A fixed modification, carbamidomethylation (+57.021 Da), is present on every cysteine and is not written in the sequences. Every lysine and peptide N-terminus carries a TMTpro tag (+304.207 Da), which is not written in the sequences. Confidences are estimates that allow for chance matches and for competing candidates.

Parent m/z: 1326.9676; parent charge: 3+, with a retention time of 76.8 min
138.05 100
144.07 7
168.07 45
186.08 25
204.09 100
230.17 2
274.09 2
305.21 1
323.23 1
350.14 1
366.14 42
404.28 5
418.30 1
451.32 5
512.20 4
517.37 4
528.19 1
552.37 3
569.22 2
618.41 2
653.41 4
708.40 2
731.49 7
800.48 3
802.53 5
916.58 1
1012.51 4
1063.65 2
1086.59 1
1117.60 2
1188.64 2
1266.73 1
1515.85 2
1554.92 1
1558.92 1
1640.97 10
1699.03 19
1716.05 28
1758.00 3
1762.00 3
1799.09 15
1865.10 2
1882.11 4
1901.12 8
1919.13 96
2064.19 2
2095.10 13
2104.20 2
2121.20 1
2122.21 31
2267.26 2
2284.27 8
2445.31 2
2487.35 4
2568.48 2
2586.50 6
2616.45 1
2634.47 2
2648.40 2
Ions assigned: 451.32 is y(1); 552.37 is y(2); 653.41 is y(3); 800.48 is y(4); 404.28 is b(1); 517.37 is b(2); 618.41 is b(3); 731.49 is b(4); 802.53 is b(5); 916.58 is b(6); 1063.65 is b(7); 138.05 is HexNAc fragment oxonium; 144.07 is HexNAc fragment oxonium; 168.07 is HexNAc-2H2O oxonium; 186.08 is HexNAc-H2O oxonium; 204.09 is HexNAc oxonium; 274.09 is NeuAc-H2O oxonium; 366.14 is HexHexNAc oxonium; 512.20 is HexHexNAcFuc oxonium; 528.19 is Hex2HexNAc oxonium; 1716.05 is Y0; 1919.13 is Y1; 2122.21 is Y2; 2284.27 is Y3; 305.21 is cleaved tag
Leading candidate: VLTLANFTTK carrying about 2263 Da of N-glycan of unsettled composition
Probability: 90%
Precursor neutral mass: 3977.881 Da

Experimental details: The sample under study is from Rattus norvegicus. Recorded for this sample: material: hippocampus; time: aged (70 weeks old at start); tmt mix: ethanol gavage and water gavage rats; fraction: 19. Peptides were produced with trypsin as the protease. Mass spectrometer: Q Exactive HF.